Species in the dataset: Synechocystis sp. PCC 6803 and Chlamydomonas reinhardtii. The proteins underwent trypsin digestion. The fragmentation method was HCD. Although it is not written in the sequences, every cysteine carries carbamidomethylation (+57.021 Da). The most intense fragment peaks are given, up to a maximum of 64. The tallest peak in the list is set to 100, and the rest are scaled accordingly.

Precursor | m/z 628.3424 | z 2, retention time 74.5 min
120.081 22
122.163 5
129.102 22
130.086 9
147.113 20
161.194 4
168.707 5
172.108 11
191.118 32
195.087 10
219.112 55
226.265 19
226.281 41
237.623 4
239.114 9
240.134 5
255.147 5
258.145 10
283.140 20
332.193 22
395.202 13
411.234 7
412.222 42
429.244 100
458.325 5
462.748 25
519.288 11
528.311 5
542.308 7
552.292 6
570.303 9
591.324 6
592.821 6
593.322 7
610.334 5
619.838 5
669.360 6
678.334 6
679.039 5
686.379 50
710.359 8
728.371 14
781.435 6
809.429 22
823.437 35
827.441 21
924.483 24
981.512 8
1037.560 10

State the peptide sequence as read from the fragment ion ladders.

The precursor ion at m/z 628.3424 carries charge 2+, so its neutral mass is 1254.670 Da.

y ions read from the C-terminal end; the starting point is water plus a proton (19.018):
y1 147.113: +128.095 = K
y(n) 429.244: +282.131 = an unread stretch
y(n) 528.311: +99.067 = V
y(n) 686.379: +158.068 = perhaps A + S, or G + T (order unknown)
y(n) 823.437: +137.058 = H
y(n) 1037.560: +214.123 = perhaps L/I + T (order unknown)
From the last y ion to the whole peptide (MH+): 218.12 = perhaps A + F (order unknown)

b series, N-terminal residue first, counted from a proton (1.007):
b2 219.112: +218.105 = perhaps A + F (order unknown)
b3 332.193: +113.081 = L/I
b5 570.303: +238.110 = perhaps H + T (order unknown)
b7 728.371: +158.068 = perhaps A + S, or G + T (order unknown)
b8 827.441: +99.070 = V
b9 924.483: +97.042 = P
b10 981.512: +57.029 = G
Remaining mass between the last b ion and MH+ - H2O: 256.15 = perhaps K + Q (order unknown)

Across the two ladders, b 332.193 to the complement of y 823.437: 101.05 = T
Across the two ladders, b 981.512 to the complement of y 147.113: 128.06 = Q

Reading, N- to C-terminus: [218.105]LTH[158.068]VPGQK (unresolved stretches are given as masses). Leu and Ile weigh the same, so both are written L.

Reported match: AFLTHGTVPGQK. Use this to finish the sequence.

AF accounts for the 218.105 gap (calc. 218.106).
GT accounts for the 158.068 gap (calc. 158.069).
Peptide mass: 1254.672 Da (calculated).

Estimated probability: 99%
Ions assigned:
y1	147.113
y4	429.244
y5	528.311
y7	686.379
y8	823.437
y8++	412.222
y10	1037.560
y10++	519.288
y11++	592.821
b2	219.112
b3	332.193
b5	570.303
b7	728.371
b8	827.441
b9	924.483
b9++	462.748
b10	981.512
y1-H2O	129.102
y1-NH3	130.086
y2-NH3	258.145
y4-H2O	411.234
y7-NH3	669.360
b5-H2O	552.292
b7-H2O	710.359
b8-H2O	809.429
a2	191.118
a5	542.308
internal HG	195.087
internal TH	239.114
internal PGQ	283.140
internal HGTV	395.202
immonium F	120.081
y11++ M+1	593.322